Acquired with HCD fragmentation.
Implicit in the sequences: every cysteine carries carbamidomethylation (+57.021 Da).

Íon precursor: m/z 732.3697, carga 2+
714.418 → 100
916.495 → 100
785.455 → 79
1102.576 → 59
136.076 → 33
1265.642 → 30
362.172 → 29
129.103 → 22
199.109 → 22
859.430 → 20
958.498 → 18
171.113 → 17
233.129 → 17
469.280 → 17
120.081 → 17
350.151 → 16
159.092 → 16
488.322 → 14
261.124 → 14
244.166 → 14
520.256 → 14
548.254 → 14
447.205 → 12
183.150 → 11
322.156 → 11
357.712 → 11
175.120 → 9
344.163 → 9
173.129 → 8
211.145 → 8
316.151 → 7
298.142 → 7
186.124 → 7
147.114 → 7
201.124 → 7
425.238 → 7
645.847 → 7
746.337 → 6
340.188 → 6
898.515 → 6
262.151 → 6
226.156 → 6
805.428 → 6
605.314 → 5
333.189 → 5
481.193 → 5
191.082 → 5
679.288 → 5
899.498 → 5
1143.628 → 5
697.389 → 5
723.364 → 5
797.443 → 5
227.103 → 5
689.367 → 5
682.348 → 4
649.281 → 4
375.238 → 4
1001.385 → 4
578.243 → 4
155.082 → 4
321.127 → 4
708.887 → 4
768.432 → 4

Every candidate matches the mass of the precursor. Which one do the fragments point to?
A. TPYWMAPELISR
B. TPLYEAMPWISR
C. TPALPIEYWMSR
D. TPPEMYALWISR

Result: A, TPYWMAPELISR.

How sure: 0.99
Annotated peaks: [(175.120, "y1"), (262.151, "y2"), (375.238, "y3"), (488.322, "y4"), (714.418, "y6"), (357.712, "y6 2+"), (785.455, "y7"), (916.495, "y8"), (1102.576, "y9"), (1265.642, "y10"), (199.109, "b2"), (362.172, "b3"), (548.254, "b4"), (679.288, "b5"), (697.389, "y6-NH3"), (768.432, "y7-NH3"), (344.163, "b3-H2O"), (171.113, "a2"), (520.256, "a4"), (723.364, "prec-H2O 2+"), (173.129, "internal IS-CO"), (201.124, "internal IS"), (227.103, "internal PE"), (233.129, "internal PY-CO"), (261.124, "internal PY"), (298.142, "internal APE"), (322.156, "internal YW-CO"), (340.188, "internal PEL"), (350.151, "internal YW"), (447.205, "internal PYW"), (481.193, "internal YWM"), (578.243, "internal PYWM"), (649.281, "internal PYWMA"), (746.337, "internal PYWMAP"), (136.076, "imm Y"), (159.092, "imm W")]